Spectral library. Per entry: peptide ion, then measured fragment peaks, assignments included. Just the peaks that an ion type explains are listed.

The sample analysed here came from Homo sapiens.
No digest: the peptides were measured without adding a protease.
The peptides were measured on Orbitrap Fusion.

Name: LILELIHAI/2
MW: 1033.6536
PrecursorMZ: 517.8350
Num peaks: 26
86.096 64 imm. L/I
110.071 17 imm. H
181.108 3 int. HA-CO
199.180 57 a2
209.103 9 int. HA
215.139 5 int. LE-CO
227.175 32 b2
243.134 14 int. LE
251.150 7 int. IH
322.187 2 y3-H2O
340.198 23 y3
340.259 4 b3
356.218 9 int. ILE
364.234 3 int. LIH
435.272 2 y4-H2O
453.282 8 y4
469.302 4 b4
493.277 2 int. ELIH
566.366 8 y5
582.387 2 b5
677.398 12 y6-H2O
695.408 21 y6
695.471 3 b6
808.492 100 y7
921.576 5 y8
1034.662 92 parent
Confidence: 99%

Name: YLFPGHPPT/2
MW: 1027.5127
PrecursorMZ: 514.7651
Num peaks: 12
86.096 50 imm. L/I
110.071 9 imm. H
120.081 14 imm. F
136.076 100 imm. Y
217.119 11 y2
249.160 82 a2
277.155 47 b2
292.141 6 int. PGH
314.172 37 y3
424.224 12 b3
439.210 8 int. FPGH
605.305 55 y6
Confidence: 99%

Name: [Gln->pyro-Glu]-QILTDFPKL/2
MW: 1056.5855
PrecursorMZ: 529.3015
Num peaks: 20
84.081 8 imm. K-NH3
86.097 100 imm. L/I
120.081 16 imm. F
132.103 23 y1
197.130 9 a2
217.083 4 int. TD
226.157 21 int. PK
260.198 10 y2
338.210 11 b3
357.253 40 y3
417.245 12 y7++
421.245 6 b4-H2O
439.256 6 b4
504.322 14 y4
554.285 11 b5
619.349 24 y5
701.359 7 b6
720.399 56 y6
926.503 8 b8
1057.596 13 parent
Confidence: 99%